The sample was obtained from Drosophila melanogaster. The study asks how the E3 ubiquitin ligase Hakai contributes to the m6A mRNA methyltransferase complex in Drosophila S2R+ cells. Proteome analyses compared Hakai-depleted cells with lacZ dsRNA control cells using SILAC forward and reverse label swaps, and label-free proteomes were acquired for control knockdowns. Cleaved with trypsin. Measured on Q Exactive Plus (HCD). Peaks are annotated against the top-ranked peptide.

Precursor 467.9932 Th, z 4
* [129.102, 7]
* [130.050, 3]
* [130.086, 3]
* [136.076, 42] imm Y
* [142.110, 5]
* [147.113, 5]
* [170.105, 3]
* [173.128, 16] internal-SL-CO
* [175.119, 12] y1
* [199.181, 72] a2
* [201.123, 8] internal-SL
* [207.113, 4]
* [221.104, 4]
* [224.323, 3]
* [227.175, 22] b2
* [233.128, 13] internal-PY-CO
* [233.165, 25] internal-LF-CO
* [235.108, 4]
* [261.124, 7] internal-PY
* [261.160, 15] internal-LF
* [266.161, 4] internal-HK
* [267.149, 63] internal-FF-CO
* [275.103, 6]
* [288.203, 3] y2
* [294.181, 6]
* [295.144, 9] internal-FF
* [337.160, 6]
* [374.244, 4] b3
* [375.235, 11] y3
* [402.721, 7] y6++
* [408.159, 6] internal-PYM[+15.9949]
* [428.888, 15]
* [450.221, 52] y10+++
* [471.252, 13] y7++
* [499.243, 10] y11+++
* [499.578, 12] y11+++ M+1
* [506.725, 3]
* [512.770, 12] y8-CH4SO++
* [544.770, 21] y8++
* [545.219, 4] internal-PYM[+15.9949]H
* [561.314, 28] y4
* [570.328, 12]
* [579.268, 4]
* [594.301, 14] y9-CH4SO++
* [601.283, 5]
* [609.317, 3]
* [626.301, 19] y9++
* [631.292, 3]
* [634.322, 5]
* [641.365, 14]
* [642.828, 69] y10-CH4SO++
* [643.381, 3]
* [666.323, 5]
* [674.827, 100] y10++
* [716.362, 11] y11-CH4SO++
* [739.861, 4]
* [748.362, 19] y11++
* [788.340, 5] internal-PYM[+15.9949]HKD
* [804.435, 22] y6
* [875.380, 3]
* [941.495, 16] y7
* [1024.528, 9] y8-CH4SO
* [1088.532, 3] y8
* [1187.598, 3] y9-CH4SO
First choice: LLFFPYM[+15.9949]HKDWSLR
Match probability: 99%
Not ruled out: none
Modifications: oxidation on M7
Chemical formula: C91H129N21O20S
Monoisotopic mass: 1867.9443 Da
Mass error: -0.3 ppm
Intensity explained: 85%
Cleavages seen: 11 of 13
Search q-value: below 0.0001
Precursor neutral mass: 1867.944 Da
Stretches of unproven order: K9-D10